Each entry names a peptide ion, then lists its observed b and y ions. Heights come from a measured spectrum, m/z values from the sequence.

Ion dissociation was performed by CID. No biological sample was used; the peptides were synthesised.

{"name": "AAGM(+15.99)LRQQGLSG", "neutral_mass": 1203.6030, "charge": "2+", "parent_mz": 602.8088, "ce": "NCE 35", "peaks": [[276.155,20,"y(3)+"],[333.177,30,"y(4)+"],[347.138,20,"b(4)+"],[429.743,20,"y(8)++"],[436.724,40,"b(8)++"],[460.222,40,"b(5)+"],[461.235,60,"y(5)+"],[465.235,150,"b(9)++"],[503.261,30,"y(9)++"],[521.777,1000,"b(10)++"],[531.772,140,"y(10)++"],[565.293,390,"b(11)++"],[567.290,100,"y(11)++"],[589.294,30,"y(6)+"],[616.324,80,"b(6)+"],[744.382,100,"b(7)+"],[745.395,120,"y(7)+"],[858.479,50,"y(8)+"],[872.441,250,"b(8)+"],[929.462,80,"b(9)+"],[1005.515,20,"y(9)+"],[1042.546,90,"b(10)+"],[1062.536,10,"y(10)+"]]}

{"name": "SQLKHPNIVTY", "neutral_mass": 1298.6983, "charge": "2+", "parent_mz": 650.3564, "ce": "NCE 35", "peaks": [[216.098,220,"b(2)+"],[283.129,360,"y(2)+"],[297.672,20,"b(5)++"],[329.182,140,"b(3)+"],[346.198,20,"b(6)++"],[382.197,70,"y(3)+"],[403.219,160,"b(7)++"],[457.277,50,"b(4)+"],[459.761,450,"b(8)++"],[486.269,20,"y(8)++"],[495.281,460,"y(4)+"],[509.296,1000,"b(9)++"],[542.811,120,"y(9)++"],[559.819,920,"b(10)++"],[594.336,120,"b(5)+"],[606.840,20,"y(10)++"],[609.324,40,"y(5)+"],[691.389,30,"b(6)+"],[706.377,310,"y(6)+"],[805.432,100,"b(7)+"],[843.436,160,"y(7)+"],[918.516,410,"b(8)+"],[971.531,170,"y(8)+"],[1017.584,590,"b(9)+"],[1084.615,150,"y(9)+"],[1118.632,30,"b(10)+"]]}

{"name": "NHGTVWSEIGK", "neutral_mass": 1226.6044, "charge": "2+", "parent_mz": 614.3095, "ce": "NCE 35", "peaks": [[204.134,59,"y(2)+"],[252.109,373,"b(2)+"],[309.131,59,"b(3)+"],[317.218,118,"y(3)+"],[360.190,39,"y(6)++"],[410.178,39,"b(4)+"],[446.261,39,"y(4)+"],[509.247,59,"b(5)+"],[533.293,118,"y(5)+"],[557.288,392,"y(10)++"],[695.326,59,"b(6)+"],[719.372,255,"y(6)+"],[818.441,157,"y(7)+"],[911.401,98,"b(8)+"],[919.488,196,"y(8)+"],[976.510,1000,"y(9)+"],[1024.485,118,"b(9)+"],[1081.506,59,"b(10)+"]]}

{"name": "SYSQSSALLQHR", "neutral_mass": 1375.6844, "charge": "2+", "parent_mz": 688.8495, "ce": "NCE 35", "peaks": [[251.103,90,"b(2)+"],[312.178,250,"y(2)+"],[338.135,30,"b(3)+"],[440.236,550,"y(3)+"],[456.257,40,"y(8)++"],[466.193,50,"b(4)+"],[520.286,80,"y(9)++"],[553.320,670,"y(4)+"],[563.802,1000,"y(10)++"],[640.257,60,"b(6)+"],[645.333,60,"y(11)++"],[666.405,440,"y(5)+"],[711.294,30,"b(7)+"],[737.442,370,"y(6)+"],[824.378,640,"b(8)+"],[911.506,670,"y(8)+"],[937.463,100,"b(9)+"],[1039.564,120,"y(9)+"],[1065.521,70,"b(10)+"],[1126.596,200,"y(10)+"],[1202.580,140,"b(11)+"]]}

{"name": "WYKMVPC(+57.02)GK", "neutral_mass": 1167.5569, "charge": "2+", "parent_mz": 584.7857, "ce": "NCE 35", "peaks": [[204.134,20,"y(2)+"],[305.146,210,"b(4)++"],[350.150,170,"b(2)+"],[364.165,40,"y(3)+"],[410.214,300,"y(7)++"],[461.218,1000,"y(4)+"],[478.245,50,"b(3)+"],[491.746,150,"y(8)++"],[511.733,20,"b(8)++"],[560.286,330,"y(5)+"],[609.285,160,"b(4)+"],[691.327,810,"y(6)+"],[708.354,380,"b(5)+"],[805.407,10,"b(6)+"],[819.422,910,"y(7)+"],[965.437,40,"b(7)+"],[982.485,120,"y(8)+"],[1022.459,30,"b(8)+"]]}